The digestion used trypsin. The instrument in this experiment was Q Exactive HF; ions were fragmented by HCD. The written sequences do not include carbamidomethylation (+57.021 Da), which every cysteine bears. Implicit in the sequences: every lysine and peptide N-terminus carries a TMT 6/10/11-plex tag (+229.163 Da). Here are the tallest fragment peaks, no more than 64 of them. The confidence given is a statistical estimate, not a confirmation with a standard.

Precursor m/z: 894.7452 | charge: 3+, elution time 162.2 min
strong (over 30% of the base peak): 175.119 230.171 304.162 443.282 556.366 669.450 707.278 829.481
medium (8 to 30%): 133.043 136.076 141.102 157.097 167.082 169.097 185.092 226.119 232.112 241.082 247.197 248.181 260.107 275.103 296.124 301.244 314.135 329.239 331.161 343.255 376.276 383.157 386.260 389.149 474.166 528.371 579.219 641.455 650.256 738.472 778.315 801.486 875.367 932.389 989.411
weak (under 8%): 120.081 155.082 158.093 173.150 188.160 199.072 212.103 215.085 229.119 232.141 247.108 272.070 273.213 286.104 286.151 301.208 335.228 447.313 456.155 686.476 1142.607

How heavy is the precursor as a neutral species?
From (m/z − 1.00728) × 3 we get 2681.214 Da.

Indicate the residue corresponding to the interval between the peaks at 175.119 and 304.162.
Gap of 129.043 observed, consistent with residue mass 129.043 for glutamate (E).

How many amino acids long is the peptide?
23 residues.

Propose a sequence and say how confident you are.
{"VGGLLCPSECVEYGGPAGACDER": "confident, 99%"}

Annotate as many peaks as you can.
mz,ion
230.171,tag ion
556.366,b4
669.450,b5
304.162,y2
829.481,b6
175.119,y1
707.278,y6
443.282,b3
136.076,immonium Y
232.112,CV-CO internal
528.371,a4
167.082,PS-H2O internal
801.486,a6
133.043,immonium C(cam)
296.124,PSE-H2O internal
989.411,y10
329.239,b1
185.092,PS internal
141.102,PA-CO internal
301.244,a1
932.389,y9
641.455,a5
314.135,PSE internal
474.166,CPSE internal
579.219,y4
169.097,PA internal
226.119,GPA internal
778.315,y7
389.149,ECV internal
875.367,y8
157.097,PS-CO internal
650.256,y5
260.107,CV internal
386.260,b2
158.093,y1-NH3
155.082,GP internal
229.119,VE internal
212.103,GGP internal
286.151,y2-H2O
1142.607,b9